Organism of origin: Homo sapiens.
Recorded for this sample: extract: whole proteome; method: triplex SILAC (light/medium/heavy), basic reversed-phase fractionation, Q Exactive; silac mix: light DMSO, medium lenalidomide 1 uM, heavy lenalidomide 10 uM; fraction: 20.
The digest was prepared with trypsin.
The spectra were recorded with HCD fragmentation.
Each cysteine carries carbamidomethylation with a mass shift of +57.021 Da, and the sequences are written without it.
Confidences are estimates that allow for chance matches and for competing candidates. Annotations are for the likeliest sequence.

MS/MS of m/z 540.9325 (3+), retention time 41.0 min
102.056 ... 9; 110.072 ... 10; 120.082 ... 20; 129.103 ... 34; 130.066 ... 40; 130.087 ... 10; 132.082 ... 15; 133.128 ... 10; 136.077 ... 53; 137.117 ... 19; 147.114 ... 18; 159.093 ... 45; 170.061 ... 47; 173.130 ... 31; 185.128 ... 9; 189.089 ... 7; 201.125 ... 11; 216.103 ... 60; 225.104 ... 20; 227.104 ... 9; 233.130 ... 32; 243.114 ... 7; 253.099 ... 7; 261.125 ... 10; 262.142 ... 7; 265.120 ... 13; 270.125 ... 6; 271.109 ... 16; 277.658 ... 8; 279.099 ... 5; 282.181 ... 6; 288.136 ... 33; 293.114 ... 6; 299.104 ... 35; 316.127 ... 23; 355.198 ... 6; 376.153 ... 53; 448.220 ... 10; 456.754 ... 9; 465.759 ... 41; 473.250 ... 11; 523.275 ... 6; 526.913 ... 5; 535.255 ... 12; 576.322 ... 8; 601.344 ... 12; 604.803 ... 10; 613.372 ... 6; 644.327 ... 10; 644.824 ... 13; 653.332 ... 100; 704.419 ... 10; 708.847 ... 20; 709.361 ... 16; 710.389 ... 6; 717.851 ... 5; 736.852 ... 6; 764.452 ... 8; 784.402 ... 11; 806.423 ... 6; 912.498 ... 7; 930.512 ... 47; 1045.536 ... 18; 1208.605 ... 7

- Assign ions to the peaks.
  147.114 -> y(1) +K; 262.142 -> y(2) +D; 448.220 -> y(3) +W; 576.322 -> y(4) +K; 704.419 -> y(5) +K; 930.512 -> y(7) +PE; 465.759 -> y(7)^2+; 1045.536 -> y(8) +D; 523.275 -> y(8)^2+; 1208.605 -> y(9) +Y; 604.803 -> y(9)^2+; 653.332 -> y(10)^2+ +P; 717.851 -> y(11)^2+ +E; 316.127 -> b(2) +WE; 129.103 -> y(1)-18; 130.087 -> y(1)-17; 216.103 -> y(3)-17^2+; 912.498 -> y(7)-18; 456.754 -> y(7)-18^2+; 644.327 -> y(10)-18^2+; 644.824 -> y(10)-17^2+; 708.847 -> y(11)-18^2+; 288.136 -> a(2); 535.255 -> p-17^3+; 227.104 -> EP internal; 233.130 -> PY-28 internal; 261.125 -> PY internal; 279.099 -> YD internal; 355.198 -> PEK internal; 376.153 -> PYD internal; 784.402 -> PEKKWD internal; 102.056 -> immonium E; 136.077 -> immonium Y; 159.093 -> immonium W

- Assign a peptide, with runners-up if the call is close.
  WEPYDPEKKWDK
Assignment confidence: 0.99

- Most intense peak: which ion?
  It is y(10)^2+ at m/z 653.332: the last 10 residues (PYDPEKKWDK), charge 2+.

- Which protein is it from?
  Protein FAM50A (FAM50A, Q14320), residues 324 to 335.